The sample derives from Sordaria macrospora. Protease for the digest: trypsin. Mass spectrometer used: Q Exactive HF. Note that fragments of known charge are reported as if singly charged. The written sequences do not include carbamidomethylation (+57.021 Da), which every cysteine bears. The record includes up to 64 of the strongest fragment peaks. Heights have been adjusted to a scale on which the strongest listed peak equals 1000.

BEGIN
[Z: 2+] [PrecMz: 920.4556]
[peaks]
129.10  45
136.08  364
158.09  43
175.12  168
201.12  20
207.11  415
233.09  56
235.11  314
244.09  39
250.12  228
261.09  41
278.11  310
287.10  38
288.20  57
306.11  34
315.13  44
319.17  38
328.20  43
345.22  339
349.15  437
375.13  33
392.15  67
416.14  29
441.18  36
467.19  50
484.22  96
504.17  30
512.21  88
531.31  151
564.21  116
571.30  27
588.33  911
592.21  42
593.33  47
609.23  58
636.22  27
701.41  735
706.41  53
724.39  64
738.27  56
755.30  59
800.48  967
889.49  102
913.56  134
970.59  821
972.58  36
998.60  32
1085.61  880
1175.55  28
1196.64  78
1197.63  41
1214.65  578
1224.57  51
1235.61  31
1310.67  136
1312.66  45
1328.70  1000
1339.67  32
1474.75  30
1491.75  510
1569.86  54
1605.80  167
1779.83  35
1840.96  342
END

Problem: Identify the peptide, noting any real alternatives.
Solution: AYNYNEDGIVLGWGLR
Assignment confidence: very high

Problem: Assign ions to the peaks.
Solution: 1328.70 -> y_12, 800.48 -> y_7, 588.33 -> y_5, 1085.61 -> y_10, 970.59 -> y_9, 701.41 -> y_6, 1214.65 -> y_11, 1491.75 -> y_13, 349.15 -> b_3, 207.11 -> a_2, 136.08 -> Imm-Y, 345.22 -> y_3, 235.11 -> b_2, 278.11 -> YN internal, 250.12 -> YN-CO internal, 175.12 -> y_1, 1605.80 -> y_14, 531.31 -> y_4, 913.56 -> y_8, 484.22 -> a_4, 512.21 -> b_4, 1196.64 -> y_11-H2O, 392.15 -> NYN internal, 755.30 -> b_6, 609.23 -> b_5-NH3, 288.20 -> y_2, 738.27 -> b_6-NH3, 158.09 -> y_1-NH3, 328.20 -> y_3-NH3, 1197.63 -> y_11-NH3, 244.09 -> NE internal, 441.18 -> YNY internal, 416.14 -> NEDG internal, 571.30 -> y_5-NH3

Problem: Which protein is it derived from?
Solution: Pyrroloquinoline quinone-dependent pyranose dehydrogenase beta-propeller domain-containing protein (SMACR_09305, A0A8S8ZWW0), residues 201 to 216.

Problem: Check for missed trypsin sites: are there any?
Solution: Missed sites: 0.